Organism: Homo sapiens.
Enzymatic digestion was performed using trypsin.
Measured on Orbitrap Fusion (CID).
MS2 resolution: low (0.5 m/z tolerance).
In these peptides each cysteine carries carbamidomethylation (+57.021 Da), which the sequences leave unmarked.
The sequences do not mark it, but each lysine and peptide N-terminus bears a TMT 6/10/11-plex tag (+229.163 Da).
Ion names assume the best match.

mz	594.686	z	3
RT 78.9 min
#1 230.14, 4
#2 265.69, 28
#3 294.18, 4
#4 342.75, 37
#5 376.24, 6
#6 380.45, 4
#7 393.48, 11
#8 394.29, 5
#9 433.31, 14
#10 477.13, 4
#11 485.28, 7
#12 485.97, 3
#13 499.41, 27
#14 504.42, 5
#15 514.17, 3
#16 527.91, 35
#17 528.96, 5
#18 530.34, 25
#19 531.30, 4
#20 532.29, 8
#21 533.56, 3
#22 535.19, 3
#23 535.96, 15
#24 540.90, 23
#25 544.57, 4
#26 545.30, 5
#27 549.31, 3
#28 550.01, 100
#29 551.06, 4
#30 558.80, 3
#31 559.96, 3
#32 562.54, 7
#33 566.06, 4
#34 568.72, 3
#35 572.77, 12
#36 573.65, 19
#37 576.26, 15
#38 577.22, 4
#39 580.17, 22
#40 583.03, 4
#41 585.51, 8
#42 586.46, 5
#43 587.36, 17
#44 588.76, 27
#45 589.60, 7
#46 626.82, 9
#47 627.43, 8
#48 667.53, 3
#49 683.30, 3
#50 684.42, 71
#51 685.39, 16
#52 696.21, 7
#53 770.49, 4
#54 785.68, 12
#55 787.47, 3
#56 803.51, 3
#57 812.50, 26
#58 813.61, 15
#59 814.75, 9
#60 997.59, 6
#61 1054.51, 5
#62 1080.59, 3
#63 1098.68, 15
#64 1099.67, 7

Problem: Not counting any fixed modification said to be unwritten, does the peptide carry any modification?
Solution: No, none to report.

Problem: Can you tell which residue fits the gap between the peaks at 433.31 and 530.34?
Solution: gap=97.03; residue=proline (P); residue mass=97.05

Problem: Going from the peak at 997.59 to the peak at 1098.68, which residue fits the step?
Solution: The residue mass of threonine (T) is 101.05, which matches the gap of 101.09.

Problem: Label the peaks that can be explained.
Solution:
y1: 376.24
y2: 433.31
y3: 530.34
y3^2: 265.69
y4: 587.36
y4^2: 294.18
y5: 684.42
y5^2: 342.75
y6^2: 393.48
b3: 627.43
b4: 787.47
b6: 997.59
b6^2: 499.41
b7: 1098.68
b7^2: 550.01
b9^2: 626.82
b4-NH3: 770.49
b7-H2O: 1080.59
b7-H2O^2: 540.90
parent-H2O^3: 588.76
y3 M+1: 531.30
y5 M+1: 685.39
b7 M+1: 1099.67

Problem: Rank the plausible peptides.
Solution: RQLCPLTPGPGK (0.99)

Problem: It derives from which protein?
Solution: Phospholipid transfer protein C2CD2L (C2CD2L, O14523), residues 382 to 393.